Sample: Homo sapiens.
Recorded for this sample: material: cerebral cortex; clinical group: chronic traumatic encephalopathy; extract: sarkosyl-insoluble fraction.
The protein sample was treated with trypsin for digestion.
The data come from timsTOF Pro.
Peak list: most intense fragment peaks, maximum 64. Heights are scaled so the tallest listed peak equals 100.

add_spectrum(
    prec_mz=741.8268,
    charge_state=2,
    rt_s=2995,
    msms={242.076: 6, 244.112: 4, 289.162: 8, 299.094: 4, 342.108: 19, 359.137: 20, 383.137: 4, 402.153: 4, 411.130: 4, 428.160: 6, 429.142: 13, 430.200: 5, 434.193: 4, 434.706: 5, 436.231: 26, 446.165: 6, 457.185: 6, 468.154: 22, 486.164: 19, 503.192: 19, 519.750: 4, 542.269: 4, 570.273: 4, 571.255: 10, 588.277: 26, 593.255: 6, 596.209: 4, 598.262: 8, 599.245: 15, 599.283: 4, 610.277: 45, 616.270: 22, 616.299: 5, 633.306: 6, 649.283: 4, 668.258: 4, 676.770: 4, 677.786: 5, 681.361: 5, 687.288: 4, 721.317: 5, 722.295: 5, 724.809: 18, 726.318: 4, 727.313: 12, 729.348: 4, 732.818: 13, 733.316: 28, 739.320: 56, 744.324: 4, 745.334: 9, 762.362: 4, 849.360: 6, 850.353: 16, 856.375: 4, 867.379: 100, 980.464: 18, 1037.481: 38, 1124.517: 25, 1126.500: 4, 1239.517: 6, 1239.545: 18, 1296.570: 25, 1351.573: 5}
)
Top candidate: WGDSGIQEC[+71.0371]FNR, probability 99%
Mods: propionamide on C9
Formula: C63H91N19O21S
Error: +2.2 ppm
Cleavages seen: 10 of 11
Taxon: Homo sapiens
Observed mass: 1481.639 Da
Ion assignments:
y2	289.162
y3	436.231
y4	610.277
y5	739.320
y6	867.379
y6++	434.193
y7	980.464
y8	1037.481
y9	1124.517
y10	1239.545
y11	1296.570
b2	244.112
b3	359.137
b4	446.165
b5	503.192
b6	616.270
b7	744.324
y4-NH3	593.255
y5-H2O	721.317
y5-NH3	722.295
y6-H2O	849.360
y6-NH3	850.353
b4-H2O	428.160
b6-H2O	598.262
b7-H2O	726.318
b7-NH3	727.313
a6	588.277
p-H2O++	732.818
p-NH3++	733.316